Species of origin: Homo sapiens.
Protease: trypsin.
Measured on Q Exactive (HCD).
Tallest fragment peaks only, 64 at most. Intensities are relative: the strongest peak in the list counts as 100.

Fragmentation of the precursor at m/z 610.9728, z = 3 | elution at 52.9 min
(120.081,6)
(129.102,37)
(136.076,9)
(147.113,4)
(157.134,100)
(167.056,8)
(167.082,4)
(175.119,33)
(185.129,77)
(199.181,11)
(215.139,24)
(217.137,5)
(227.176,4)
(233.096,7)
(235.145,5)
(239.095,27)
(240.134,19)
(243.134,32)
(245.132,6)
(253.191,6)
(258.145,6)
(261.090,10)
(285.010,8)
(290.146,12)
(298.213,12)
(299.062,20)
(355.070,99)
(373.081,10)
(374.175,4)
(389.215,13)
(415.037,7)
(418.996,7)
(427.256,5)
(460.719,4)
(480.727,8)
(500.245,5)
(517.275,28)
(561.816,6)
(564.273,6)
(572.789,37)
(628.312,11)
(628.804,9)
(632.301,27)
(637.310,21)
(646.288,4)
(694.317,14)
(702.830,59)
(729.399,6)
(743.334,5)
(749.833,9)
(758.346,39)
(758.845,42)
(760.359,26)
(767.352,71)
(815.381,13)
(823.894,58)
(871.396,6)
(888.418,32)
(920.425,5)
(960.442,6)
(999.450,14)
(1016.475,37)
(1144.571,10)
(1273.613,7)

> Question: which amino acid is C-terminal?
That is arginine (R).

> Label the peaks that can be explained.
* 175.119 = y1
* 290.146 = y2
* 389.215 = y3
* 517.275 = y4
* 632.301 = y5
* 760.359 = y6
* 888.418 = y7
* 1016.475 = y8
* 1144.571 = y9
* 572.789 = y9^2+
* 1273.613 = y10
* 637.310 = y10^2+
* 702.830 = y11^2+
* 767.352 = y12^2+
* 823.894 = y13^2+
* 185.129 = b2
* 298.213 = b3
* 427.256 = b4
* 500.245 = y4-17
* 743.334 = y6-17
* 871.396 = y7-17
* 999.450 = y8-17
* 564.273 = y9-17^2+
* 694.317 = y11-17^2+
* 758.346 = y12-18^2+
* 758.845 = y12-17^2+
* 815.381 = y13-17^2+
* 157.134 = a2
* 199.181 = int. LI-28
* 215.139 = int. IE-28
* 227.176 = int. LI
* 233.096 = int. EM-28
* 240.134 = int. EK-18
* 243.134 = int. IE
* 258.145 = int. EK
* 261.090 = int. EM
* 374.175 = int. IEM

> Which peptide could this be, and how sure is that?
ALIEMEKQQQDQVDR - almost certain

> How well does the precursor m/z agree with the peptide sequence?
Error +1.3 ppm vs. calculated m/z 610.9720.

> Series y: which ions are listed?
y1, y2, y3, y4, y5, y6, y7, y8, y9, y10, y11, y12 and y13.

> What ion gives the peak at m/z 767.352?
m/z 767.352 is due to y12^2+, that is, the last 12 residues (EMEKQQQDQVDR), charge 2+.

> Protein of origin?
Non-POU domain-containing octamer-binding protein (NONO, Q15233), residues 273 to 287.